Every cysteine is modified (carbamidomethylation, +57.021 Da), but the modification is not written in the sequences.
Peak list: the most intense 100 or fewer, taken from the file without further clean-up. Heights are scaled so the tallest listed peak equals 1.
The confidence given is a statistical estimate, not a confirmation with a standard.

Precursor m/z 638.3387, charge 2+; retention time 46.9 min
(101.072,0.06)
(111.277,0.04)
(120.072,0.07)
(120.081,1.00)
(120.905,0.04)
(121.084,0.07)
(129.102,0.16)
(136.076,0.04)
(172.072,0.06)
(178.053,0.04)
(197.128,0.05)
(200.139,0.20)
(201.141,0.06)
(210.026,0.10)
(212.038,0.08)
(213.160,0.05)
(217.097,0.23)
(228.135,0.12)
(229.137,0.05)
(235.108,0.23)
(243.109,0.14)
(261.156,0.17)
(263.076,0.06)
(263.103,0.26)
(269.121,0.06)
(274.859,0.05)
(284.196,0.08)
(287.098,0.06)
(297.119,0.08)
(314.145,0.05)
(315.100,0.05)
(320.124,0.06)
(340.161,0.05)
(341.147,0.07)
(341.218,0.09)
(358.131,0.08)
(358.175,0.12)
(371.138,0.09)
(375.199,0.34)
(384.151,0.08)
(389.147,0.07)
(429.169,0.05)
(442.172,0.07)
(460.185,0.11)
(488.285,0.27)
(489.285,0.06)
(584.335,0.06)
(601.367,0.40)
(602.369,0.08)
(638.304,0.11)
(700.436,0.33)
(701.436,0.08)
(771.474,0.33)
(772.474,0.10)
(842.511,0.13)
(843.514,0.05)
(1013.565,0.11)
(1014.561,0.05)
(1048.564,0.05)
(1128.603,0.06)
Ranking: {"FDGNAAVLLNNK": 0.99}
PTMs: none | Molecular formula: C56H90N16O18 | Intensity explained: 71% | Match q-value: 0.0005 | Residues whose order the peaks leave open: N11-K12
Identified fragments:
- 261.156: y2
- 375.199: y3
- 488.285: y4
- 601.367: y5
- 700.436: y6
- 771.474: y7
- 842.511: y8
- 1128.603: y11
- 263.103: b2
- 320.124: b3
- 129.102: y1-H2O
- 358.175: y3-NH3
- 235.108: a2
- 172.072: int(GN)
- 200.139: int(LN-CO)
- 213.160: int(VL)
- 228.135: int(LN)
- 243.109: int(GNA)
- 284.196: int(AVL)
- 287.098: int(DGN)
- 314.145: int(GNAA)
- 341.218: int(LLN)
- 120.081: imm(F)
- 121.084: imm(F) isotope
- 201.141: int(LN-CO) isotope
- 229.137: int(LN) isotope
- 489.285: y4 isotope
- 602.369: y5 isotope
- 701.436: y6 isotope
- 772.474: y7 isotope
- 843.514: y8 isotope

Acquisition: Enzyme: trypsin.